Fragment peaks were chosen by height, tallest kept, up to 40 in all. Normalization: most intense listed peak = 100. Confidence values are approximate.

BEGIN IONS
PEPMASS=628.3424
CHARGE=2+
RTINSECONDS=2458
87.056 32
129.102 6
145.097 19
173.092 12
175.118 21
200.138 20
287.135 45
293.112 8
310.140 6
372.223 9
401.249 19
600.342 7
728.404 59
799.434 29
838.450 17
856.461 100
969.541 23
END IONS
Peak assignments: y9 (856.461); y7 (728.404); b3 (287.135); Imm-N (87.056); y8 (799.434); y10 (969.541); y1 (175.118); a2 (145.097); y9-H2O (838.450); b2 (173.092)
Hits:
* TANLGAGSAQPLR - 99%
Calculated mass: 1254.6680 Da; Matched intensity: 82%; Bond coverage: 6 of 12; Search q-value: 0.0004; Observed mass: 1254.670 Da; Order not fixed by the main ion series: T1-A2, G7-L12

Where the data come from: For digestion, trypsin was used. Mass spectrometer used: Q Exactive Plus.